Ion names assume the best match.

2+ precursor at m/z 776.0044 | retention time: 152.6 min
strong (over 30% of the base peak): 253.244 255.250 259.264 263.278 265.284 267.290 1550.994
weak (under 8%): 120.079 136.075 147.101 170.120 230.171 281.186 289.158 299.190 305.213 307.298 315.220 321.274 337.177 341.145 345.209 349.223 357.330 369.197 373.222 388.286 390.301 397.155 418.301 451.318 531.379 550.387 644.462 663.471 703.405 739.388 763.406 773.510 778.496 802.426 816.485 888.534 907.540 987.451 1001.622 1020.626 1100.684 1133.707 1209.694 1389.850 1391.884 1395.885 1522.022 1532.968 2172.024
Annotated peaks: 451.32 is y_1 +K[TMTpro], 550.39 is y_2 +V, 663.47 is y_3 +L, 778.50 is y_4 +D, 907.54 is y_5 +E, 1020.63 is y_6 +L, 1133.71 is y_7 +L, 418.30 is b_1 +[TMTpro]-L, 531.38 is b_2 +L, 644.46 is b_3 +L, 773.51 is b_4 +E, 888.53 is b_5 +D, 1001.62 is b_6 +L, 1100.68 is b_7 +V, 390.30 is a_1, 1550.99 is precursor, 305.21 is whole tag
Candidate: [TMTpro]-LLLEDLVK[TMTpro]
Match confidence: fairly high, 90%
Mass error: +0.1 ppm
Intensity explained: 29%
Backbone bonds with an ion: 7 of 7
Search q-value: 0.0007
Precursor neutral mass: 1549.994 Da

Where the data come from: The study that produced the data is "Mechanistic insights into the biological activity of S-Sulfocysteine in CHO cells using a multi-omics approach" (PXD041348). The sample originates from Cricetulus griseus. Sample details: run type: fraction series; strain: CHO-K1 GS; material: cells; extract: tryptic peptides, high pH reversed-phase fraction; fraction: fraction 3. Proteins were cut into peptides with trypsin. Note that the instrument was timsTOF Pro.